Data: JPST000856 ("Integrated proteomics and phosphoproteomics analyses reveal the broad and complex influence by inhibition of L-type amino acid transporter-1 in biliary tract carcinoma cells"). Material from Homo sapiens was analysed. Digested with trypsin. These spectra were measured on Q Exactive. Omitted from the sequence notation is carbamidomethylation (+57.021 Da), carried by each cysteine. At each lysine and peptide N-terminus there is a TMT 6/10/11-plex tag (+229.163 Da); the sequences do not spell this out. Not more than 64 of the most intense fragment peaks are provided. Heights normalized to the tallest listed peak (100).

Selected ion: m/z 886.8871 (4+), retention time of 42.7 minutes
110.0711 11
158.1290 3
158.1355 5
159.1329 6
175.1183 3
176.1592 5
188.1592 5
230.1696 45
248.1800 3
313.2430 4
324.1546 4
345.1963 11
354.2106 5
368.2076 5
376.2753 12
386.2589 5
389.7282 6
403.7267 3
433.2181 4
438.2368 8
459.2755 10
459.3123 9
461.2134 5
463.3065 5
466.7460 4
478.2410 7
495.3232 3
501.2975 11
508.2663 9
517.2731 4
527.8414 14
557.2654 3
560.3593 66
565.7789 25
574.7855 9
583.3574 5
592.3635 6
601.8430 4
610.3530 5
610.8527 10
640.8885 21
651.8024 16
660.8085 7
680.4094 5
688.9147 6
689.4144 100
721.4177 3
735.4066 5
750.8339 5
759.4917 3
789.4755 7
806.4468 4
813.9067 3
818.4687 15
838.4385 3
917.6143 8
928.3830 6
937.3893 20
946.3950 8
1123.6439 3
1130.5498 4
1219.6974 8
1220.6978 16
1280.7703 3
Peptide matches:
1) DRPHAS(ph)GT(ph)DGDES(ph)EEDPPEHKPSK (prob. 0.30)
Precursor neutral mass: 3543.519 Da
Annotated peaks:
H immonium 110.0711
whole tag 230.1696
internal-PPE 324.1546
b1 345.1963
b4++ 368.2076
y1 376.2753
b5++ 403.7267
b6-H3PO4++ 438.2368
y4++ 459.3123
internal-PPEH 461.2134
y2 463.3065
b7-H3PO4++ 466.7460
internal-HK 495.3232
b2 501.2975
y5++ 527.8414
y3 560.3593
y6-H2O++ 583.3574
y6++ 592.3635
y7++ 640.8885
y8-H2O++ 680.4094
y8++ 689.4144
internal-PEHK 721.4177
b4 735.4066
b5 806.4468
internal-PPEHK 818.4687
y4 917.6143
y7 1280.7703